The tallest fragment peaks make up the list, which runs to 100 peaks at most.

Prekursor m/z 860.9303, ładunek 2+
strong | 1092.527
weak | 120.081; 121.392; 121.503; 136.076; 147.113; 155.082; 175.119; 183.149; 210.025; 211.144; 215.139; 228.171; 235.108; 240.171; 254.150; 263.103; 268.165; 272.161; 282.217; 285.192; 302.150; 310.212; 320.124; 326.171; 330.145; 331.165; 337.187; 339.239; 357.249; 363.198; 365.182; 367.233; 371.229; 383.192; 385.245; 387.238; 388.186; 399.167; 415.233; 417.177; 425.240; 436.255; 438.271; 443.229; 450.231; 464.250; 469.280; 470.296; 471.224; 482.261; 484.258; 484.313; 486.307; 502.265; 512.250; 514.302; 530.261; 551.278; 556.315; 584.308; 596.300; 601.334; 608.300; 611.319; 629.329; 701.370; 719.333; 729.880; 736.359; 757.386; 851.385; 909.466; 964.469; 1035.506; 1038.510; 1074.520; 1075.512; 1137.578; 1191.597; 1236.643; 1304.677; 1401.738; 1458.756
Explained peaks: 175.12 y1; 363.20 y3; 450.23 y4; 551.28 y5; 608.30 y6; 736.36 y7; 851.39 y8; 964.47 y9; 1035.51 y10; 1092.53 y11; 1191.60 y12; 596.30 y12^2; 1304.68 y13; 1401.74 y14; 701.37 y14^2; 1458.76 y15; 729.88 y15^2; 263.10 b2; 320.12 b3; 417.18 b4; 530.26 b5; 629.33 b6; 757.39 b8; 719.33 y7-NH3; 1074.52 y11-H2O; 399.17 b4-H2O; 512.25 b5-H2O; 611.32 b6-H2O; 235.11 a2; 502.27 a5; 601.33 a6; 155.08 GP internal; 183.15 PL-CO internal; 211.14 PL internal; 268.17 GPL internal; 302.15 FGP internal; 310.21 PLV internal; 367.23 GPLV internal; 415.23 FGPL internal; 438.27 PLVGA internal; 120.08 immonium F
Shortlist:
1. DFGPLVGAIDQGTSSTR, probability 0.99
Molecular formula: C73H117N21O27 | Intensity explained: 73% | Residues whose order the peaks leave open: D1-F2, S15-T16

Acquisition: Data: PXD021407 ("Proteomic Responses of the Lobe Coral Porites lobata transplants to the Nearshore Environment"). Material from Porites lobata was analysed. Experimental condition: material: coral fragment; extract: host S9 post-mitochondrial protein fraction, tryptic digest. The proteins were cleaved with trypsin. Recorded with HCD fragmentation (instrument: Q Exactive).